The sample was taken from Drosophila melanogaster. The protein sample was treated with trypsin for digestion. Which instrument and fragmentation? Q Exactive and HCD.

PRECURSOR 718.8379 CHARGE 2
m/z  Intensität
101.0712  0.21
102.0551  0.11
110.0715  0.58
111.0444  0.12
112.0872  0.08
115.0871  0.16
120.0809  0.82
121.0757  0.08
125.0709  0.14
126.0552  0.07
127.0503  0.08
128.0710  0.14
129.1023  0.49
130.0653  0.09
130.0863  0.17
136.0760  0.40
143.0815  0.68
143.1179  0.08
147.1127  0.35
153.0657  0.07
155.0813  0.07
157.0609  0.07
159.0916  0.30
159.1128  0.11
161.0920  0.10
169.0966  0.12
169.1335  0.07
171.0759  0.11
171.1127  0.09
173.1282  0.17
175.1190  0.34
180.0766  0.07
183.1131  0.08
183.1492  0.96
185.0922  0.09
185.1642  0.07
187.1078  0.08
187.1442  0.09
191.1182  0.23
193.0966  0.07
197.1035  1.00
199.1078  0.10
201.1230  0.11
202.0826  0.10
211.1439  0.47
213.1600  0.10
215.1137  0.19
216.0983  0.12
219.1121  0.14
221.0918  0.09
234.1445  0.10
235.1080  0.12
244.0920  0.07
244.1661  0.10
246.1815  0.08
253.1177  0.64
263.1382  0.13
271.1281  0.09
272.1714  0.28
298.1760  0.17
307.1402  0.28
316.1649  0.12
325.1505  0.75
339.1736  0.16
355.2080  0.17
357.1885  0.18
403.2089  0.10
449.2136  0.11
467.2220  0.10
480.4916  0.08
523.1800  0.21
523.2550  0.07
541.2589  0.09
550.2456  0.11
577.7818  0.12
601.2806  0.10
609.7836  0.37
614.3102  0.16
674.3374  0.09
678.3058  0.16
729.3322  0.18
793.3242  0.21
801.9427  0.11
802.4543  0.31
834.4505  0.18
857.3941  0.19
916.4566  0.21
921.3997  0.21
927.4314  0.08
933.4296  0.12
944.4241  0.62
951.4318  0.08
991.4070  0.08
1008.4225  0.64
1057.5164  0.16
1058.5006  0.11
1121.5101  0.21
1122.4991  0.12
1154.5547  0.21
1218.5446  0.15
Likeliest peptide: FAPLSQDQM[Oxidation]MPR
Probability correct: 0.90
Next best: FAPLSQDQMM[Oxidation]PR - 0.10
The fragments leave the site open.
Chemical formula: C61H97N17O19S2
Monoisotopic mass: 1435.6588 Da
Share of listed intensity explained: 31%
Taxon: Drosophila melanogaster
Neutral mass: 1435.661 Da
Stretches of unproven order: F1-A2
Ion assignments (top candidate): 120.0809 -> F immonium, 1008.4225 -> y8, 944.4241 -> y8-CH4SO, 609.7836 -> y10 2+, 175.1190 -> y1, 272.1714 -> y2, 191.1182 -> a2, 921.3997 -> y7, 1154.5547 -> y10-CH4SO, 793.3242 -> y6, 101.0712 -> Q immonium, 1121.5101 -> y9, 857.3941 -> y7-CH4SO, 729.3322 -> y6-CH4SO, 298.1760 -> PLS internal, 678.3058 -> y5, 614.3102 -> y5-CH4SO, 1218.5446 -> y10, 219.1121 -> b2, 316.1649 -> b3, 577.7818 -> y10-CH4SO 2+, 550.2456 -> y4, 403.2089 -> y3, 541.2589 -> PLSQD internal, 991.4070 -> y8-NH3, 112.0872 -> R-NH3 immonium